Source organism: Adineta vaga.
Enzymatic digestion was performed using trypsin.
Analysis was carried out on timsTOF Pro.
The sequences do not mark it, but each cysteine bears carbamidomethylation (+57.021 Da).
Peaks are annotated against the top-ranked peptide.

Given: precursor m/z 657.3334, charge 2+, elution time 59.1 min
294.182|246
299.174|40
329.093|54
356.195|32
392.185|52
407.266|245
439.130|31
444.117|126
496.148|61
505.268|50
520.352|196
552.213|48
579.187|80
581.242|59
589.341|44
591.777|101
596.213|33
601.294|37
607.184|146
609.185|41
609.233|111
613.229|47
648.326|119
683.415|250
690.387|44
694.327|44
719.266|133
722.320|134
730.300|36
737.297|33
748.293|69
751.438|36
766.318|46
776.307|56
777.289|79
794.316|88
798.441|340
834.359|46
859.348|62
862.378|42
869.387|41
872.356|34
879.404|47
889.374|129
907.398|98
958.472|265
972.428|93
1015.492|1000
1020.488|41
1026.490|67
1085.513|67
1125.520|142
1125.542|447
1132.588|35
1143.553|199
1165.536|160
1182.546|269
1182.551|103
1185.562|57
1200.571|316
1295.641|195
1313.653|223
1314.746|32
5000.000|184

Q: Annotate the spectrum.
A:
294.182  y2 +FK
407.266  y3 +L
520.352  y4 +L
683.415  y5 +Y
798.441  y6 +D
958.472  y7 +C
1015.492  y8 +G
1143.553  y9 +Q
1200.571  y10 +G
299.174  b3 +LGQ
356.195  b4 +G
794.316  b7 +CDY
907.398  b8 +L
1020.488  b9 +L
1125.542  y9-H2O
776.307  b7-H2O
777.289  b7-NH3
766.318  a7
879.404  a8
648.326  precursor-H2O^2
1313.653  precursor
392.185  internal-DYL
439.130  internal-CDY
496.148  internal-GCDY
505.268  internal-DYLL
552.213  internal-CDYL

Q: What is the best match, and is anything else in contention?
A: LGQGCDYLLFK
Certainty: 0.99

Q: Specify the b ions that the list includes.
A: b3, b4, b7, b8 and b9.